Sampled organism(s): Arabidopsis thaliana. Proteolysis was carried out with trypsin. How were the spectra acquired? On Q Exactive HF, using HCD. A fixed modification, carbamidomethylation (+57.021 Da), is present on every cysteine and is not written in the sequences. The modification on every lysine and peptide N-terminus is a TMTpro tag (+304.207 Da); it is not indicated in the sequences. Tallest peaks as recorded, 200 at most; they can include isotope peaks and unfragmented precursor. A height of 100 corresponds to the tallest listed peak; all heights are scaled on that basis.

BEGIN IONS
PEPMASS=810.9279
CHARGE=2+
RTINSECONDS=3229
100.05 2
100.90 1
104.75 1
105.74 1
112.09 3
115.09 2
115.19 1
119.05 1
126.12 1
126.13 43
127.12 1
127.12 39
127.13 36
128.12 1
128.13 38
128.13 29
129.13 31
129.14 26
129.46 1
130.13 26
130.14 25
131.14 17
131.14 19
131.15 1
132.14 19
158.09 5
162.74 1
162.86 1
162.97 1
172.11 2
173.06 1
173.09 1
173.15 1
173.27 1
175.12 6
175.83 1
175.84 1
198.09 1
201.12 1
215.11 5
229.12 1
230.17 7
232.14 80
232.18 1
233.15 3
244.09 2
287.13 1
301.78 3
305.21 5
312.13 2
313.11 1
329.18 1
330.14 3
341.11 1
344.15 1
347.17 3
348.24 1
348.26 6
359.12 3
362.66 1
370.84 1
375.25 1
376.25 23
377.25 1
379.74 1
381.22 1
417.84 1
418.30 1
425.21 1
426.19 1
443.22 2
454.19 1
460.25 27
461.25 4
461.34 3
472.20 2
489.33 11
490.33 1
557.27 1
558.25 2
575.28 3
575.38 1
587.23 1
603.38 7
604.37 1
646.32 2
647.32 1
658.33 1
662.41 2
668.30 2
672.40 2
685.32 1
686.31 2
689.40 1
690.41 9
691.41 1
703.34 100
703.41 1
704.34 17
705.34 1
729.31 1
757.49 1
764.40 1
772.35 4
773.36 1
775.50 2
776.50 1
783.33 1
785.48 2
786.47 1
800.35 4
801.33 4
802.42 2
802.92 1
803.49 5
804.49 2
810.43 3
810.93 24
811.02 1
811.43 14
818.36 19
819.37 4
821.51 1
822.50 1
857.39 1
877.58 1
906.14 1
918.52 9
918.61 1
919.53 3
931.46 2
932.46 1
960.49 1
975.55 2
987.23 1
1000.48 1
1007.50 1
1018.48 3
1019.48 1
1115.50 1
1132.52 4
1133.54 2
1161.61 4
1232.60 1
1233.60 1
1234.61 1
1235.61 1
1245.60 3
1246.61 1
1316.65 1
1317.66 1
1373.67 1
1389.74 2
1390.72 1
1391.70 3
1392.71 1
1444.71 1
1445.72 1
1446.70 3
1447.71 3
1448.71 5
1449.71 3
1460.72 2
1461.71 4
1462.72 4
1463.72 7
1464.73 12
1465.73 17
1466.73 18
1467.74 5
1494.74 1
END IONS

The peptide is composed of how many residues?
Residue count: 13.

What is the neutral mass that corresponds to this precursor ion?
That works out to 1619.841 Da: (m/z − 1.00728) × 2.

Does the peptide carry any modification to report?
Yes, as follows: deamidation on N6.

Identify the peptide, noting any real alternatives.
AINSLN[+0.9840]GADLDGR
Reliability: 99%

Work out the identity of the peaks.
703.34 (y(7)); 232.14 (y(2)); 126.13 (reporter); 127.12 (reporter); 128.13 (reporter); 127.13 (reporter); 129.13 (reporter); 128.13 (reporter); 460.25 (y(4)); 129.14 (reporter); 130.13 (reporter); 130.14 (reporter); 810.93 (p++); 376.25 (b(1)); 818.36 (y(8)); 131.14 (reporter); 132.14 (reporter); 704.34 (y(7) M+1); 131.14 (reporter); 811.43 (p++ M+1); 489.33 (b(2)); 690.41 (b(4)); 918.52 (b(6)); 603.38 (b(3)); 348.26 (a(1)); 175.12 (y(1)); 803.49 (b(5)); 215.11 (y(2)-NH3); 305.21 (intact tag); 158.09 (y(1)-NH3); 1132.52 (y(11)); 800.35 (y(8)-H2O); 819.37 (y(8) M+1); 801.33 (y(8)-NH3); 1161.61 (b(9)); 461.25 (y(4) M+1); 1018.48 (y(10)); 112.09 (imm(R-NH3)); 233.15 (y(2) M+1); 919.53 (b(6) M+1); 1245.60 (y(12)); 347.17 (y(3)); 359.12 (internal N[+0.9840]GAD); 575.28 (y(5)); 330.14 (y(3)-NH3); 461.34 (a(2)); 775.50 (a(5)); 785.48 (b(5)-H2O); 686.31 (y(7)-NH3); 443.22 (y(4)-NH3); 662.41 (a(4)); 802.42 (p-NH3++); 244.09 (internal N[+0.9840]GA); 558.25 (y(5)-NH3); 804.49 (b(5) M+1); 931.46 (y(9)); 672.40 (b(4)-H2O); 975.55 (b(7)); 646.32 (y(6)); 685.32 (y(7)-H2O); 377.25 (b(1) M+1); 691.41 (b(4) M+1); 128.12 (reporter); 344.15 (internal DLD); 705.34 (y(7) M+2); 802.92 (p-NH3++ M+1); 201.12 (internal SL); 1246.61 (y(12) M+1); 1115.50 (y(11)-NH3); 575.38 (a(3)); 126.12 (reporter); 557.27 (y(5)-H2O); 131.15 (reporter); 229.12 (internal LN[+0.9840]); 932.46 (y(9) M+1); 490.33 (b(2) M+1); 173.06 (internal N[+0.9840]G); 786.47 (b(5)-NH3); 1019.48 (y(10) M+1); 647.32 (y(6) M+1); 776.50 (a(5) M+1)

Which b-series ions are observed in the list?
b1, b2, b3, b4, b5, b6, b7 and b9.

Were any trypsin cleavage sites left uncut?
There are none.

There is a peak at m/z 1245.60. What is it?
The signal at m/z 1245.60 is annotated y(12): the last 12 residues (INSLNGADLDGR), charge 1+.

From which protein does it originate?
29 kDa ribonucleoprotein, chloroplastic (CP29A, Q43349), residues 314 to 326 (shared; other genes: 2).